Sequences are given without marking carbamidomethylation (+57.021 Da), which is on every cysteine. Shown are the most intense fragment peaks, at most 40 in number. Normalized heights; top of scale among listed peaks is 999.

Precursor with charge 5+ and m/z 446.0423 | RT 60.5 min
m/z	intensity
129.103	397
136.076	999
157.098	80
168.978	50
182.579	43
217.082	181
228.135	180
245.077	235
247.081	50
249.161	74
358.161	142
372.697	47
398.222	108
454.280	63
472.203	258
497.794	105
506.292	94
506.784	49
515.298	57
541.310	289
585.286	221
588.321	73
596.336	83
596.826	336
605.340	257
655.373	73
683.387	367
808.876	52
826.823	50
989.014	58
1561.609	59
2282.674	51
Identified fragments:
* 454.280 = y_7^2
* 497.794 = y_8^2
* 541.310 = y_9^2
* 605.340 = y_10^2
* 683.387 = y_12^2
* 245.077 = b_2
* 358.161 = b_3
* 472.203 = b_4
* 585.286 = b_5
* 596.336 = y_10-H2O^2
* 596.826 = y_10-NH3^2
* 217.082 = a_2
* 129.103 = internal GV-CO
* 157.098 = internal GV
* 228.135 = internal LN
* 136.076 = Imm-Y
Best match: DELNIYLGVQSSNAKRKKY (high)
Elemental formula: C98H160N28O31 | Monoisotopic mass: 2225.1804 Da | Share of listed intensity explained: 81% | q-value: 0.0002

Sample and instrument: The proteins underwent Asp-N digestion. Acquisition: HCD on Orbitrap Exploris 480.